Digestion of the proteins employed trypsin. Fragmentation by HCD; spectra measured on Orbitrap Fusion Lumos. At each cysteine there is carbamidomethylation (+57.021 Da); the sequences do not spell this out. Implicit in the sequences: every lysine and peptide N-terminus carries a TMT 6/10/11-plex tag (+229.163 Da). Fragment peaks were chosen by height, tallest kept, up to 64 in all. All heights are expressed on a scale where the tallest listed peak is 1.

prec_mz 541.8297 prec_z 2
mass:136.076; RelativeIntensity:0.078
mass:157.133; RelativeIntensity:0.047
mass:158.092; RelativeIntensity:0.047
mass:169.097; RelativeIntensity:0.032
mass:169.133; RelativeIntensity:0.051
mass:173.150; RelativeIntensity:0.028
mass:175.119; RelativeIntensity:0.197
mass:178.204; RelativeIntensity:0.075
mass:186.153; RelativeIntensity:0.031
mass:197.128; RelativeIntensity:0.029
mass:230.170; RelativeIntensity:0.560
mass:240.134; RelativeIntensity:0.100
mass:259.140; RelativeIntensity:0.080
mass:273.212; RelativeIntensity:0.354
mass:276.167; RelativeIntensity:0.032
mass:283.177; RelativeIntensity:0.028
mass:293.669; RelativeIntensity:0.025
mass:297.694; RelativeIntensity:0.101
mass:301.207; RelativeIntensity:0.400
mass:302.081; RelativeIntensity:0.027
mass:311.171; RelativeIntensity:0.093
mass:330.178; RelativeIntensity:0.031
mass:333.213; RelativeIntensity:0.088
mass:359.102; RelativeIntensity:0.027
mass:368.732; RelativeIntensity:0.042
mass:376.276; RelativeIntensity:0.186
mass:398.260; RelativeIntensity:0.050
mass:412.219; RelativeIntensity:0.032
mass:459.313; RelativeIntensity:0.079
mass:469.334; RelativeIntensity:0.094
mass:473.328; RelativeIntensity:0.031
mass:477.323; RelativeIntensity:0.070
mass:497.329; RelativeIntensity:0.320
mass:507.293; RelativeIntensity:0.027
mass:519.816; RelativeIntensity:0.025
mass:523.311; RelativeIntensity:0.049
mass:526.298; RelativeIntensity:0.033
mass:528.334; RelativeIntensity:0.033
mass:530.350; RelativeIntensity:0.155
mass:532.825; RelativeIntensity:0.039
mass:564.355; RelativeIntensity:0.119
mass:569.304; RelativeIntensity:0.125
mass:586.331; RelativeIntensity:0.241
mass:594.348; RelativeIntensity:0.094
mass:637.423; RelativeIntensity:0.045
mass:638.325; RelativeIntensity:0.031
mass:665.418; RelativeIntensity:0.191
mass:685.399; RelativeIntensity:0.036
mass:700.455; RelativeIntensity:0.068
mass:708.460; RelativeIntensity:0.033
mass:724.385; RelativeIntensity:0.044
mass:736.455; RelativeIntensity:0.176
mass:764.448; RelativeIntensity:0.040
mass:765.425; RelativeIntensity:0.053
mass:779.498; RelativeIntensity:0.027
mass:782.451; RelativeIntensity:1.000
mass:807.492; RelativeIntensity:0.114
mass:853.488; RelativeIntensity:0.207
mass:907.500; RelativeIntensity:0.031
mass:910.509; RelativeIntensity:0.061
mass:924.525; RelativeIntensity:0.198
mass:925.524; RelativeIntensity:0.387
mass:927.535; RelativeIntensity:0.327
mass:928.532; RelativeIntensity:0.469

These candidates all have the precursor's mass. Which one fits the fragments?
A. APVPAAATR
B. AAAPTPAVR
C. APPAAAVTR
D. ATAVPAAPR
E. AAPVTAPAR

Final answer: A, APVPAAATR. b and y ions matched in the spectrum: 12 for A, 3 for B, 7 for C, 3 for D and 3 for E.

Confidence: almost certain
Fragment matches: 782.451 (y8+), 230.170 (tag ion), 301.207 (b1+), 273.212 (a1+), 497.329 (b3+), 586.331 (y6+), 175.119 (y1+), 665.418 (b5+), 736.455 (b6+), 569.304 (y6-NH3+), 807.492 (b7+), 240.134 (internal PAA), 469.334 (a3+), 311.171 (internal PAAA), 259.140 (y2-NH3+), 765.425 (y8-NH3+), 169.133 (internal PV-CO), 398.260 (b2+), 158.092 (y1-NH3+), 637.423 (a5+), 764.448 (y8-H2O+), 532.825 (prec-H2O++), 685.399 (y7+), 708.460 (a6+), 169.097 (internal PA), 276.167 (y2+), 412.219 (internal PAAAT), 330.178 (y3-NH3+), 197.128 (internal PV), 507.293 (internal PVPAAA), 779.498 (a7+), 293.669 (y6++)